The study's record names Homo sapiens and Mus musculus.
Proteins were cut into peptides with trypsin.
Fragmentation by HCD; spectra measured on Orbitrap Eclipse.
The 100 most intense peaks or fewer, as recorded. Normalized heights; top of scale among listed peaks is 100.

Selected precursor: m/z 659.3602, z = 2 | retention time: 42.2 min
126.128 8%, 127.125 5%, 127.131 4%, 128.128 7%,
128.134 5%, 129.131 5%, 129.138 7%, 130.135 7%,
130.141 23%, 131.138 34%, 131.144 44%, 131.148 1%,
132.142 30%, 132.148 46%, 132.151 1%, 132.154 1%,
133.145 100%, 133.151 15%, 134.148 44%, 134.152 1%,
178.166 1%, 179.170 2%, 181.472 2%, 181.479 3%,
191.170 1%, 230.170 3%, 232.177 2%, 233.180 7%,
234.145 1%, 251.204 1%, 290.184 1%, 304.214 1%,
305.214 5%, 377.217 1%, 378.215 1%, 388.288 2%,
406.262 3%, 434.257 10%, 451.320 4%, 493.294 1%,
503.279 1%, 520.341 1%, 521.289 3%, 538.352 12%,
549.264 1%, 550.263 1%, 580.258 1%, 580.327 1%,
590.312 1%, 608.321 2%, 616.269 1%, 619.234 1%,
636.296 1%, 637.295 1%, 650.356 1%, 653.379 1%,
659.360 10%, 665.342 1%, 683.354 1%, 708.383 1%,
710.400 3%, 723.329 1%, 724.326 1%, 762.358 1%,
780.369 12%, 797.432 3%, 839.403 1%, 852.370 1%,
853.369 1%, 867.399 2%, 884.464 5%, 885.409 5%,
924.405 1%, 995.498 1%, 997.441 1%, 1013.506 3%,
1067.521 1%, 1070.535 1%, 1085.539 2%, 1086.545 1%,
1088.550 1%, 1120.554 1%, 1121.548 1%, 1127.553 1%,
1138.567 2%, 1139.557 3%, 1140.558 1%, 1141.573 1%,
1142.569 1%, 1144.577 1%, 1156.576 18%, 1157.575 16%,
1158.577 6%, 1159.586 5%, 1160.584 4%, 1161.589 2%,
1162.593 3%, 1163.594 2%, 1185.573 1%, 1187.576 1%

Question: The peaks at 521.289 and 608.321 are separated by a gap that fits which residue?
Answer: The difference is 87.032, which corresponds to serine (S), residue mass 87.032.

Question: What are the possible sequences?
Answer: (tmtpro)-ESSGDSK(tmtpro)
How sure: secure

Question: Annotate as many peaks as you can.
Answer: 126.13 [reporter], 127.13 [reporter], 127.13 [reporter], 128.13 [reporter], 128.13 [reporter], 129.13 [reporter], 129.14 [reporter], 130.14 [reporter], 130.14 [reporter], 131.14 [reporter], 131.14 [reporter], 131.15 [reporter], 132.14 [reporter], 132.15 [reporter], 132.15 [reporter], 132.15 [reporter], 133.15 [reporter], 133.15 [reporter], 134.15 [reporter], 134.15 [reporter], 305.21 [tag ion], 406.26 [a1], 434.26 [b1], 451.32 [y1], 493.29 [a2], 503.28 [b2-H2O], 520.34 [y2-H2O], 521.29 [b2], 538.35 [y2], 580.33 [a3], 590.31 [b3-H2O], 608.32 [b3], 650.36 [precursor-H2O++], 653.38 [y3], 659.36 [precursor++], 665.34 [b4], 710.40 [y4], 762.36 [b5-H2O], 780.37 [b5], 797.43 [y5], 839.40 [a6], 867.40 [b6], 884.46 [y6]

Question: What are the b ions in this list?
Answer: b1, b2, b3, b4, b5 and b6.

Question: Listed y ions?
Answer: y1, y2, y3, y4, y5 and y6.

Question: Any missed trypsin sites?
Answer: There are none.